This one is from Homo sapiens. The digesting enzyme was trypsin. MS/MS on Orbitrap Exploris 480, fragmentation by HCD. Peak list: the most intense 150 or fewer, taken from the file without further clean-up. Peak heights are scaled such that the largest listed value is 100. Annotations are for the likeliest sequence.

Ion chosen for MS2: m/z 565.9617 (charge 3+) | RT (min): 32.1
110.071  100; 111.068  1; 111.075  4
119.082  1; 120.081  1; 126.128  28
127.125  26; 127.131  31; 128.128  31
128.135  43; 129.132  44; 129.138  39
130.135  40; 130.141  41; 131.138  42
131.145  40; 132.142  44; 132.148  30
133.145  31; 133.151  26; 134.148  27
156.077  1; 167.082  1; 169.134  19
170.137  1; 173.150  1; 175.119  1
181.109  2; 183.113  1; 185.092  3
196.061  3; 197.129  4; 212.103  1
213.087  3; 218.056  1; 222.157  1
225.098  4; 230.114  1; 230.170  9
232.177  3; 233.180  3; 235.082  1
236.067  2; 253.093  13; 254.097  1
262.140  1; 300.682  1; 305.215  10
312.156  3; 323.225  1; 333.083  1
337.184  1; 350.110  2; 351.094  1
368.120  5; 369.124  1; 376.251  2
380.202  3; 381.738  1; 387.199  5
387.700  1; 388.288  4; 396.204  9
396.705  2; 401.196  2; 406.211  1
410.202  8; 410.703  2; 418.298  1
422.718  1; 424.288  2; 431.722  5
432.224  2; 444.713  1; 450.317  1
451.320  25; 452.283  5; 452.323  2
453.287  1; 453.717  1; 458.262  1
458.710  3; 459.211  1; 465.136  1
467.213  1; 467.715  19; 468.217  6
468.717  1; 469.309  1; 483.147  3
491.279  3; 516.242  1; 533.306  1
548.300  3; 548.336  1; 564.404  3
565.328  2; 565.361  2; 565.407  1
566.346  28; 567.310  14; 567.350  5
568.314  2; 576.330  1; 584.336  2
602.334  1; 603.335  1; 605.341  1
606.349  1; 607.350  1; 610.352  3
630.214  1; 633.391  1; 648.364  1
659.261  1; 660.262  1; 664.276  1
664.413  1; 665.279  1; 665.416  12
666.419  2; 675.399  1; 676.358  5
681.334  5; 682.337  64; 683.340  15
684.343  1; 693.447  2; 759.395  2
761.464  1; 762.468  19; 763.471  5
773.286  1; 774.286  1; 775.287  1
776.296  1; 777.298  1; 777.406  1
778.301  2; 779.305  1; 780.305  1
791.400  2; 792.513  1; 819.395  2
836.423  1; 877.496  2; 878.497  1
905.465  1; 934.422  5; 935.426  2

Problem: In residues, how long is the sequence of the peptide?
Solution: Residues: 9.

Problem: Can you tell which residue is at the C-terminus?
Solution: K, that is, lysine.

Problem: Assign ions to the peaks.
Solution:
110.071 immonium H
111.075 immonium H isotope
120.081 immonium F
126.128 reporter
127.125 reporter
127.131 reporter
128.128 reporter
128.135 reporter
129.132 reporter
129.138 reporter
130.135 reporter
130.141 reporter
131.138 reporter
131.145 reporter
132.142 reporter
132.148 reporter
133.145 reporter
133.151 reporter
134.148 reporter
169.134 internal-PV-CO
170.137 internal-PV-CO isotope
185.092 internal-DP-CO
197.129 internal-PV
213.087 internal-DP
225.098 internal-DH-CO
253.093 internal-DH
254.097 internal-DH isotope
305.215 whole tag
312.156 internal-DPV
368.120 internal-DDH
369.124 internal-DDH isotope
381.738 y4^2
401.196 b4-H2O^2
410.202 b4^2
410.703 b4^2 isotope
424.288 a1
451.320 y1
452.283 b1
452.323 y1 isotope
453.287 b1 isotope
458.710 b5-H2O^2
459.211 b5-H2O^2 isotope
467.715 b5^2
468.217 b5^2 isotope
468.717 b5^2 2nd isotope
483.147 internal-DDHD
516.242 b6^2
548.336 y2-H2O
665.416 y3
666.419 y3 isotope
682.337 b3
683.340 b3 isotope
684.343 b3 2nd isotope
762.468 y4
763.471 y4 isotope
791.400 a4
819.395 b4
877.496 y5
878.497 y5 isotope
934.422 b5
935.426 b5 isotope

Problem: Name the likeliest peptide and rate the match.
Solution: [TMTpro]-FDDHDPVDK[TMTpro], confident

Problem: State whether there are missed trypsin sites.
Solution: It has none.

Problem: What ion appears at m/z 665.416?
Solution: It is y3 at m/z 665.416: the last 3 residues (VDK), charge 1+.

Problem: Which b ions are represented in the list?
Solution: b1, b3, b4, b5 and b6.

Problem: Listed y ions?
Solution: y1, y3, y4 and y5.